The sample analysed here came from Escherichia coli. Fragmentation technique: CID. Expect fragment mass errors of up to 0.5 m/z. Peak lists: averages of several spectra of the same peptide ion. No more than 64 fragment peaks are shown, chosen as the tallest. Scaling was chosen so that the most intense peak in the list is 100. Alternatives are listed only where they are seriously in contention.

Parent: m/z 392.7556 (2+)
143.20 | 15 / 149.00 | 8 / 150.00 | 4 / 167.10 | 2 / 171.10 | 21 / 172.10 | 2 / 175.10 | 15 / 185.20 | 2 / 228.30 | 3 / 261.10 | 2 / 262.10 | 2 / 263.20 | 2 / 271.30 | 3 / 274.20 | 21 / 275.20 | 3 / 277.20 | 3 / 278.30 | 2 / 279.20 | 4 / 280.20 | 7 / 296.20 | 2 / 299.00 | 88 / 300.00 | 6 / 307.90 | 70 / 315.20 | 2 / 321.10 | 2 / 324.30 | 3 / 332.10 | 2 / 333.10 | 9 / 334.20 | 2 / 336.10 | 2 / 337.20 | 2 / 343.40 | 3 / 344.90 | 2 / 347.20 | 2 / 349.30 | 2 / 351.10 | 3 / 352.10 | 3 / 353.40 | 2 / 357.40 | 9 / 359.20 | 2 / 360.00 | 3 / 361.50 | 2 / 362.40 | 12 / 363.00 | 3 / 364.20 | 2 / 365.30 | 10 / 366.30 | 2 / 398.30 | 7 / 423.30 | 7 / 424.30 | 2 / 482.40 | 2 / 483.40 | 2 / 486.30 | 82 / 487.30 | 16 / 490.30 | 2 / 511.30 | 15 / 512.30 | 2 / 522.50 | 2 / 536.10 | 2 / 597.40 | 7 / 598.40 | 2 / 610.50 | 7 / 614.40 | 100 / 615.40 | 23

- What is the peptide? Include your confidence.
  AVQVIVR, almost certain, 99%

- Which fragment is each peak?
  143.20	a2
171.10	b2
175.10	y1
274.20	y2
299.00	b3
307.90	y5(2+)
357.40	y6(2+)
398.30	b4
486.30	y4
487.30	y4 13C
511.30	b5
512.30	b5 13C
597.40	y5-NH3
598.40	y5-NH3 13C
610.50	b6
614.40	y5
615.40	y5 13C